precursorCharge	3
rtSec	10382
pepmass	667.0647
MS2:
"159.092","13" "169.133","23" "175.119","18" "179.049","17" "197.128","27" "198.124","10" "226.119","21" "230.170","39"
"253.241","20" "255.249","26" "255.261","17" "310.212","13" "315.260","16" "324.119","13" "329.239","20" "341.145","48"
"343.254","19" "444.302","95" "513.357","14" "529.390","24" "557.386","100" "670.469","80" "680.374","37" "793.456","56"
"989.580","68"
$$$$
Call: [TMT6plex]-LTIIPQDPVLFSGTLR
Estimated probability: 0.99
Modified residues: a TMT 6/10/11-plex tag on the N-terminus
Molecular formula: C90[13C]4H156N21[15N]O25
Monoisotopic mass: 1998.1717 Da
Explained intensity: 83%
Bond coverage: 8 of 15
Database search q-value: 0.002
Precursor neutral mass: 1998.172 Da
Peaks accounted for: 175.119: y1 | 680.374: y6 | 793.456: y7 | 989.580: y9 | 343.254: b1 | 444.302: b2 | 557.386: b3 | 670.469: b4 | 315.260: a1 | 529.390: a3 | 169.133: int PV-CO | 197.128: int PV | 198.124: int PQ-CO | 226.119: int PQ | 310.212: int PVL | 341.145: int PQD | 230.170: cleaved tag

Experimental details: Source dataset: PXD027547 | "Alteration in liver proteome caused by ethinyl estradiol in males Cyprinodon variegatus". Organism of origin: Cyprinodon variegatus. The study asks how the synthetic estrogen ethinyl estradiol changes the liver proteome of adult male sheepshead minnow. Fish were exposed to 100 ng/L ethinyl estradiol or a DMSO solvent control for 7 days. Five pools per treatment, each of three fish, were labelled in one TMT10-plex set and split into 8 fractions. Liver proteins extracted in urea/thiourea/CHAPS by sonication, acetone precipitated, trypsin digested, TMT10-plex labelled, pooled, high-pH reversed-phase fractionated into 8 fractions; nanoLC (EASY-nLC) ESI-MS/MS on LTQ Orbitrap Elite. Experimental condition: run type: fraction series; material: liver; sex: male; TMT mix: 5 ethinyl estradiol 100 ng/L pools and 5 solvent control (DMSO) pools; time: 7 days exposure. Protease for the digest: trypsin. The instrument was LTQ Orbitrap Elite.